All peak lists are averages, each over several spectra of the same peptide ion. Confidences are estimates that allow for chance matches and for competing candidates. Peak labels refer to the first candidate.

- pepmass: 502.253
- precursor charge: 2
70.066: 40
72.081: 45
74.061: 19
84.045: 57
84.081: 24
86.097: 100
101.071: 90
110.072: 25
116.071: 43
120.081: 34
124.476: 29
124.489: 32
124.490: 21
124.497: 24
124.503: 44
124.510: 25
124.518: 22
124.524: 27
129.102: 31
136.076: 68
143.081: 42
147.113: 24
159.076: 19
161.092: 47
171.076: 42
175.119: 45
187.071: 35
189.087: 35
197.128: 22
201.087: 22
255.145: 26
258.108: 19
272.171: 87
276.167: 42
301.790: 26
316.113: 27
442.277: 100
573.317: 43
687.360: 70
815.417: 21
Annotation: 175.119 -> y1 | 272.171 -> y2 | 442.277 -> y4 | 573.317 -> y5 | 687.360 -> y6 | 815.417 -> y7 | 189.087 -> b2 | 255.145 -> y2-NH3 | 171.076 -> b2-H2O | 161.092 -> a2 | 70.066 -> imm. P | 74.061 -> imm. T | 84.045 -> imm. Q-NH3 | 86.097 -> imm. L/I | 101.071 -> imm. Q
Candidate: STQNMGLPR, very high, 99%
Modifications: none; Order not shown by the fragments: S1-T2, G6-L7

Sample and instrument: Organism(s): Escherichia coli. Fragmentation method: HCD.